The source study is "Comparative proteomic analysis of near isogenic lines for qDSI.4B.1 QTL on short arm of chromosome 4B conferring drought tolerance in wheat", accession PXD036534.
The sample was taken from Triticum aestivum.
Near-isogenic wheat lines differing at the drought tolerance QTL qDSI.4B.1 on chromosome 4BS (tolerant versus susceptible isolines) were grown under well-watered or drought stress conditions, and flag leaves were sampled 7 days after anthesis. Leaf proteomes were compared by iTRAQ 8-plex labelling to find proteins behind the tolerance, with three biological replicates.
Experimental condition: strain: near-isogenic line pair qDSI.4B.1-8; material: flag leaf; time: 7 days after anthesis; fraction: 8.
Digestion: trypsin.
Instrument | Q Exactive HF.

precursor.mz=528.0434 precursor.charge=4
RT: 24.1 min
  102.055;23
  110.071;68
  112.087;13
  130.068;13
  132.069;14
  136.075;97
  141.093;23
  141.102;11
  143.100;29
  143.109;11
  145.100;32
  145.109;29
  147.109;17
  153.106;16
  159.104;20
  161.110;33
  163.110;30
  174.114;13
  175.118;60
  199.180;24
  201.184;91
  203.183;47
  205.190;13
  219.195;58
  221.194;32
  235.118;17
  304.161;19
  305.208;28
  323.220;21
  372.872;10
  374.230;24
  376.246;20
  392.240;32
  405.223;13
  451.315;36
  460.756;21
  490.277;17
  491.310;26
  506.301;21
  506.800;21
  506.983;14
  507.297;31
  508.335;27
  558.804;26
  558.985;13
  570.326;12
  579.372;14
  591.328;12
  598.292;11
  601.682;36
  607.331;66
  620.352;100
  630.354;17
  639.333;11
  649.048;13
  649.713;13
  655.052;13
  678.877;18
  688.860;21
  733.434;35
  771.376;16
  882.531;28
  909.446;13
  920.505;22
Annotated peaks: {"y1 +R": 175.118, "y2 +E": 304.161, "y5 2+ +NK(+304.21)E": 490.277, "y6 2+ +H": 558.804, "y6 3+": 372.872, "y7 2+ +P": 607.331, "y7 3+": 405.223, "y8 2+ +Y": 688.860, "b1 +(+304.21)-S": 392.240, "b2 +V": 491.310, "b3 +E": 620.352, "b4 +I": 733.434, "imm(E)": 102.055, "imm(H)": 110.071, "imm(R-NH3)": 112.087, "imm(Y)": 136.075, "whole tag": 305.208}
Proposed sequence: (+304.21)-SVEIYPHNK(+304.21)EER (confidence 99%)
Modifications: an iTRAQ 8-plex tag on the N-terminus and an iTRAQ 8-plex tag on K9 | Formula: C79[13C]14H149N25[15N]2O28 | Monoisotopic mass: 2108.1476 Da | Bonds covered: 9 of 11